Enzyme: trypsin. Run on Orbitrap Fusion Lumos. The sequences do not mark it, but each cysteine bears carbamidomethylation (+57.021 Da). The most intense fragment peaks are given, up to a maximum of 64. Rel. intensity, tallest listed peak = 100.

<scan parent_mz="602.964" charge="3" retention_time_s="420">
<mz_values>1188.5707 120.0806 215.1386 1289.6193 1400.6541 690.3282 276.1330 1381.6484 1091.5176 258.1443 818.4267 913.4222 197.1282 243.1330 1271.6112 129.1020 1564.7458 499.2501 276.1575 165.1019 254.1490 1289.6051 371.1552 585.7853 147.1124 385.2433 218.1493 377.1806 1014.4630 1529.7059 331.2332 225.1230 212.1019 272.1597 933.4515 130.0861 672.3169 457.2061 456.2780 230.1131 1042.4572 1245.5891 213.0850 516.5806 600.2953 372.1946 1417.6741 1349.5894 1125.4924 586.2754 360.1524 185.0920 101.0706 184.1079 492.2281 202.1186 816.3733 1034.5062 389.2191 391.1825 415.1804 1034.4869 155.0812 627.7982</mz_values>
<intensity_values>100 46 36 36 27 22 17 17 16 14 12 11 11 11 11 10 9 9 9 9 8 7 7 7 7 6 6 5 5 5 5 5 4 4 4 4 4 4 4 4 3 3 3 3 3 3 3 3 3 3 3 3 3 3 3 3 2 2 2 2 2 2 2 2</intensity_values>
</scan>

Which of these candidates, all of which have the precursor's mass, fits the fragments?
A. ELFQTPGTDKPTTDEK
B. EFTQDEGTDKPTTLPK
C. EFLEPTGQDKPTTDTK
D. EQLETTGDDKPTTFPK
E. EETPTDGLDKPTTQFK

A - ELFQTPGTDKPTTDEK.

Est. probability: 0.99
Assigned peaks: 1188.5707 -> y11; 120.0806 -> Imm-F; 215.1386 -> a2; 1289.6193 -> y12; 1400.6541 -> y13-17; 690.3282 -> y6; 276.1330 -> int(FQ); 1091.5176 -> y10; 258.1443 -> y2-18; 818.4267 -> y7; 243.1330 -> b2; 1271.6112 -> y12-18; 129.1020 -> y1-18; 1564.7458 -> y14; 499.2501 -> int(PGTDK); 276.1575 -> y2; 371.1552 -> int(PGTD); 585.7853 -> y11-18^2+; 147.1124 -> y1; 377.1806 -> int(FQT); 225.1230 -> b2-18; 212.1019 -> int(QT-18); 933.4515 -> y8; 130.0861 -> y1-17; 672.3169 -> y6-18; 230.1131 -> int(QT); 372.1946 -> b3-18; 1417.6741 -> y13; 586.2754 -> y11-17^2+; 101.0706 -> Imm-Q; 492.2281 -> y4; 202.1186 -> int(QT-28); 1034.5062 -> y9; 389.2191 -> int(LFQ); 391.1825 -> y3; 415.1804 -> int(PTTD); 155.0812 -> int(PG)